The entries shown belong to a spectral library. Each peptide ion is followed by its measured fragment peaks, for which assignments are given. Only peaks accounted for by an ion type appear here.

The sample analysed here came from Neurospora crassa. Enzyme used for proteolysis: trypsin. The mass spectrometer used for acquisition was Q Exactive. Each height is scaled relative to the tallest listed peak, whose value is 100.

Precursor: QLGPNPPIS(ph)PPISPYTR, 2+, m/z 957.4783
101.072 13 "a1"
112.088 11 "R-NH3 immonium"
136.076 13 "Y immonium"
158.093 8 "y1-NH3"
175.119 50 "y1"
214.156 24 "a2"
224.140 14 "b2-H2O"
225.124 10 "b2-NH3"
242.151 15 "b2"
269.125 43 "int. GPN"
281.163 7 "b3-H2O"
299.173 10 "b3"
308.198 16 "int. PPI"
492.258 17 "b5-H2O"
493.245 19 "b5-NH3"
500.270 14 "y9-H3PO4++"
536.286 28 "y4"
605.333 8 "y11-H3PO4++"
623.318 24 "y5"
653.863 80 "y12-H3PO4++"
702.851 44 "y12++"
833.463 13 "y7"
930.507 100 "y8"
999.529 15 "y9-H3PO4"
1112.603 8 "y10-H3PO4"
1209.667 24 "y11-H3PO4"
1306.723 28 "y12-H3PO4"
Reliability: high, 99%

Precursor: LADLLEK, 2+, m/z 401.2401
102.056 11 "E immonium"
129.103 100 "y1-H2O"
130.087 33 "y1-NH3"
147.113 61 "y1"
157.134 98 "a2"
185.129 31 "b2"
258.145 69 "y2-H2O"
276.155 52 "y2"
300.156 82 "b3"
385.244 10 "a4"
389.241 39 "y3"
413.239 13 "b4"
502.325 30 "y4"
617.351 35 "y5"
688.393 60 "y6"
Reliability: high, 99%